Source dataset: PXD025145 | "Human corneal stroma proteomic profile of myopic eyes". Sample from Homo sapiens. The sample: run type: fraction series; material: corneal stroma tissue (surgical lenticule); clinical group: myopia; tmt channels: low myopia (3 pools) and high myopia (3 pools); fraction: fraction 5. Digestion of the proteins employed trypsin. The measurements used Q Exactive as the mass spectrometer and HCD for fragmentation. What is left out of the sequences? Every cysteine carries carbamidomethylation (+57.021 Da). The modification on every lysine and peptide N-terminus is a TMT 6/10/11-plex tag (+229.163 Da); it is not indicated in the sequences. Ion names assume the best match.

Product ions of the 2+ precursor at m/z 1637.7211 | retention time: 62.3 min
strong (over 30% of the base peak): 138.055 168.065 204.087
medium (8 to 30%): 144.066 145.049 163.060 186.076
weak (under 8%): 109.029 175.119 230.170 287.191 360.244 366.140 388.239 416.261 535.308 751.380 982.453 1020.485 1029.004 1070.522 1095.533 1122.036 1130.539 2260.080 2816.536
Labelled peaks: 175.119 = y1+, 416.261 = y3+, 287.191 = b1+, 388.239 = b2+, 535.308 = b3+, 751.380 = b5+, 982.453 = b7+, 1095.533 = b8+, 360.244 = a2+, 138.055 = oxonium HexNAc fragment, 144.066 = oxonium HexNAc fragment, 168.065 = oxonium HexNAc-2H2O, 186.076 = oxonium HexNAc-H2O, 204.087 = oxonium HexNAc, 366.140 = oxonium HexHexNAc, 1029.004 = Y0++, 1130.539 = Y1++, 2260.080 = Y1+, 230.170 = whole tag
Interpretation: GTFTDCALAN[+1216.4229]MTEQIR selected as M+1 0.90
Calculated monoisotopic mass: 3272.4149 Da
Bond coverage: 8 of 15
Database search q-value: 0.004
Protein: Collagen alpha-2(VI) chain (COL6A2, P12110)
Stretches of unproven order: T4-D5, C6-A7, A9-E13, Q14-I15